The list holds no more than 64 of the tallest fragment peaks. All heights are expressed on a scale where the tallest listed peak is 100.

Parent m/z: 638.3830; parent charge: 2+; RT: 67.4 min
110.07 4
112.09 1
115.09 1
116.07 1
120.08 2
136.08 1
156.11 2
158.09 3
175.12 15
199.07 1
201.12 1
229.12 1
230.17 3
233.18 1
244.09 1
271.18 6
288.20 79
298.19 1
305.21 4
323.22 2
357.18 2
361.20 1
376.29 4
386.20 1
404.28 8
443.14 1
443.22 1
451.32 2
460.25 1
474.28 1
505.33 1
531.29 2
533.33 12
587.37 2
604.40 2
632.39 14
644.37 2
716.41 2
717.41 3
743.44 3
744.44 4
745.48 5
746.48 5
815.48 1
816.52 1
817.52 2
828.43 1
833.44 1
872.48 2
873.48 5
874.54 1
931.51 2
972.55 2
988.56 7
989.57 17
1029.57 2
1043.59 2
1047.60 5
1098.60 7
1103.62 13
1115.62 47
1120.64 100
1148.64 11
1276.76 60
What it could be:
1. [+304.2071]-VEVLAGDLR (prob. 99%)
PTMs: a TMTpro tag on the N-terminus
Formula: C50[13C]7H99N13[15N]2O17
Mass error: -0.3 ppm
Bonds covered: 7 of 8
From protein: Contactin-2 (Cntn2, P22063)
Position in protein: 375-383
Organism: Rattus norvegicus
Precursor neutral mass: 1274.751 Da
Identified fragments:
112.09,immonium R-NH3
158.09,y1-NH3
175.12,y1
244.09,internal AGD
271.18,y2-NH3
288.20,y2
305.21,intact tag
357.18,internal LAGD
376.29,a1
386.20,y3-NH3
404.28,b1
443.22,y4-NH3
460.25,y4
505.33,a2
531.29,y5
533.33,b2
604.40,a3
632.39,b3
644.37,y6
743.44,y7
745.48,b4
816.52,b5
872.48,y8
988.56,b7

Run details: Material from Rattus norvegicus was analysed. Recorded for this sample: material: hippocampus; time: young adult (8 weeks old at start); tmt mix: ethanol gavage and water gavage rats; fraction: 24. For digestion, trypsin was used. The peptides were measured on Q Exactive HF.